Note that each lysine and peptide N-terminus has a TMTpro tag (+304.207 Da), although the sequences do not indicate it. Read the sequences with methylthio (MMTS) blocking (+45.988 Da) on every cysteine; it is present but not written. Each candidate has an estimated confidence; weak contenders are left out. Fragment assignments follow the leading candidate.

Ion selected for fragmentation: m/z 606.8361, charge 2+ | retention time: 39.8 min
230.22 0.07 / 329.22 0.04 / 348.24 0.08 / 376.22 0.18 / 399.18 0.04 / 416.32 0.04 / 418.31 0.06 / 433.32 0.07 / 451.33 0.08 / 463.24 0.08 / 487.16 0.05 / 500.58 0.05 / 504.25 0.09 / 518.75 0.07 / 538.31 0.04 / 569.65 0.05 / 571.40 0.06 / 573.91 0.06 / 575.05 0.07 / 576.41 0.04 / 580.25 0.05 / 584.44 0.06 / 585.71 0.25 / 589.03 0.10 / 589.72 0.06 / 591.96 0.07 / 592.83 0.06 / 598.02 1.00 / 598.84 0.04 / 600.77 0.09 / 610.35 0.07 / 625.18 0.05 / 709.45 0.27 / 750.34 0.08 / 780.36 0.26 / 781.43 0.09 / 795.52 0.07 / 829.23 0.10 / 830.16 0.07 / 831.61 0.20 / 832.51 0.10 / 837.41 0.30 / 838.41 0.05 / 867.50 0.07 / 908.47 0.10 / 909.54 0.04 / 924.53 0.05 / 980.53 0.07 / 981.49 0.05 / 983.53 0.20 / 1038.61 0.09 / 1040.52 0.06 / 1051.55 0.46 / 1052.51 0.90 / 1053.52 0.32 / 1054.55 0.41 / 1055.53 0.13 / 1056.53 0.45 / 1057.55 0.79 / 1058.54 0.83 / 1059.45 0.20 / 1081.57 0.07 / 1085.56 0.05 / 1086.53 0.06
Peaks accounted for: {"433.32": "y4", "504.25": "y5 +A", "750.34": "y7 +FV", "837.41": "y8 +S", "376.22": "b1 +A", "463.24": "b2 +S", "610.35": "b3 +F", "709.45": "b4 +V", "780.36": "b5 +A", "867.50": "b6 +S", "924.53": "b7 +G", "1038.61": "b8 +N", "329.22": "y3-NH3", "487.16": "y5-NH3", "348.24": "a1", "598.02": "parent-H2O^2+", "781.43": "b5 M+1", "838.41": "y8 M+1"}
Putative peptide: ASFVASGNR (0.99)
Mods: only the fixed ones
Theoretical neutral mass: 1211.6583 Da
Error: -0.6 ppm
Matched intensity: 29%
Bonds covered: 8 of 8
Neutral mass: 1211.658 Da
Order taken from the database: none

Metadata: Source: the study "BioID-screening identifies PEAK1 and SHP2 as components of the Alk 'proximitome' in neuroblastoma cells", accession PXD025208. The sample is from Homo sapiens. Streptavidin pull-down of biotinylated proteins, on-bead LysC/trypsin digestion, TMTpro 16-plex labelling, high-pH reversed-phase fractionation into 5 fractions; nanoLC C18 on Orbitrap Fusion Lumos, SPS-MS3 reporter quantitation. Conditions of this sample: strain: neuroblastoma cell line expressing inducible ALK-BirA*; material: cells; extract: streptavidin pull-down of biotinylated proteins. The protease used was trypsin. Fragmentation: CID; instrument: Orbitrap Fusion Lumos. The fragment scans are low resolution (about ±0.5 m/z).